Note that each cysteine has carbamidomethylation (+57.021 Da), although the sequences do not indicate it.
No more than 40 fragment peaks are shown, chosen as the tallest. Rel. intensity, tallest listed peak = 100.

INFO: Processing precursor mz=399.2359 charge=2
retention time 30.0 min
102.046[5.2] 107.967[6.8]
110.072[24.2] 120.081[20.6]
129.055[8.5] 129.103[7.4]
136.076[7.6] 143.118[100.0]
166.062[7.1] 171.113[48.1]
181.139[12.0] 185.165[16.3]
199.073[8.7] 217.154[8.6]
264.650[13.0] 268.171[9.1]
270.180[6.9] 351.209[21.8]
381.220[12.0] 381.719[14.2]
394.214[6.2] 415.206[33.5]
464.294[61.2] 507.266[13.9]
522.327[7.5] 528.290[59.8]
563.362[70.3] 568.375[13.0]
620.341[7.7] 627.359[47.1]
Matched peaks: a2 at 143.12; y5-CH4SO at 563.36; y4-CH4SO at 464.29; y4 at 528.29; b2 at 171.11; y5 at 627.36; y3 at 415.21; y3-CH4SO at 351.21; y4²⁺ at 264.65; y1 at 181.14; y2 at 268.17; b3 at 270.18
Best candidate: GLVLM[Oxidation]SR[Label:13C(6)]
Confidence in the match: 99%
Precursor mass error: +0.0 ppm
Cleavages seen: 5 of 6
Protein: Calnexin (CANX, P27824)
Protein's organism: Homo sapiens
Neutral mass: 796.457 Da

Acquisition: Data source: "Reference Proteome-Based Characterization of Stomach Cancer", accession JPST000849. The sample was prepared from Homo sapiens. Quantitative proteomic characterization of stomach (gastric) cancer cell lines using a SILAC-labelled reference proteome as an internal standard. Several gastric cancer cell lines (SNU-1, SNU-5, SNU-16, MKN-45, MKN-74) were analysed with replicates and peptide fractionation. Gastric cancer cell lysates mixed with a heavy SILAC-labelled reference proteome, digested, peptides fractionated, and fractions analysed by LC-MS/MS on a Q Exactive. Recorded for this sample: strain: MKN-45; material: cells; health: stomach cancer; fraction: fraction 7. The digest was prepared with trypsin. Instrument used: Q Exactive. Fragmentation used: HCD.